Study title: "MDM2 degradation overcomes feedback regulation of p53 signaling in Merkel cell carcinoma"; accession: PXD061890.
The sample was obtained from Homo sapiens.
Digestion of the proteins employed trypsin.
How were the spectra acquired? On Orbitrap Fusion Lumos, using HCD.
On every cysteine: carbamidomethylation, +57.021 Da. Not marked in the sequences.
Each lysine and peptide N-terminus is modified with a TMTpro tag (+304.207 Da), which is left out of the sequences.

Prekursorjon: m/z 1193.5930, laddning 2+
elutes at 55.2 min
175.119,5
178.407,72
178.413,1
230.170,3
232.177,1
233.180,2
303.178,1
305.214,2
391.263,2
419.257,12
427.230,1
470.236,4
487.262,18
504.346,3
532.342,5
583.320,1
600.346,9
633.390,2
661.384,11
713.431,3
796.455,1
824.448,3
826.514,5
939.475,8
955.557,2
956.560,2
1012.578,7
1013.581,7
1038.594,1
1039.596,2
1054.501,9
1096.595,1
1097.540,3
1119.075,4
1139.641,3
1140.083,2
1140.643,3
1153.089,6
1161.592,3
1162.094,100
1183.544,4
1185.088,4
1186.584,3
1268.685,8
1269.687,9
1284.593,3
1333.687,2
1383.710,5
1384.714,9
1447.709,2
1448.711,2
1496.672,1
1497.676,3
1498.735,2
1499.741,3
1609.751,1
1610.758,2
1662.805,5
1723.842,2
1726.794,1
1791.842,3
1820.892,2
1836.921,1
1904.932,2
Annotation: [(175.119, "y1+ +R"), (303.178, "y3+ +GA"), (487.262, "y5+ +PS"), (600.346, "y6+ +L"), (713.431, "y7+ +I"), (826.514, "y8+ +L"), (955.557, "y9+ +E"), (1447.709, "y13+"), (419.257, "b1+ +N"), (532.342, "b2+ +L"), (661.384, "b3+ +E"), (824.448, "b4+ +Y"), (939.475, "b5+ +D"), (1054.501, "b6+ +D"), (1183.544, "b7+ +E"), (1284.593, "b8+ +T"), (470.236, "y5-NH3+"), (583.320, "y6-NH3+"), (1038.594, "y10-CH4SO+"), (1139.641, "y11-CH4SO+"), (1268.685, "y12-CH4SO+"), (1383.710, "y13-CH4SO+"), (1498.735, "y14-CH4SO+"), (1496.672, "b10-CH4SO+"), (1609.751, "b11-CH4SO+"), (391.263, "a1+"), (504.346, "a2+"), (633.390, "a3+"), (796.455, "a4+"), (1161.592, "precursor-CH4SO++"), (1185.088, "precursor-NH3++"), (305.214, "cleaved tag"), (1039.596, "y10-CH4SO+ iso1"), (1140.643, "y11-CH4SO+ iso1"), (1269.687, "y12-CH4SO+ iso1"), (1448.711, "y13+ iso1"), (1499.741, "y14-CH4SO+ iso1")]
Peptide: NLEYDDETM(ox)ELILPSGAR - almost certain, 99%
PTMs: oxidation on M9
Formula: C96[13C]7H165N23[15N]2O37S
Calculated mass: 2385.1694 Da
Precursor mass error: +0.8 ppm
Matched intensity: 39%
Backbone bonds with an ion: 15 of 17
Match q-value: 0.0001
Protein match: Cytoplasmic 60S subunit biogenesis factor ZNF622 (ZNF622, Q969S3)
Protein's organism: Homo sapiens
Residues the ladder does not order: P14-S15, G16-A17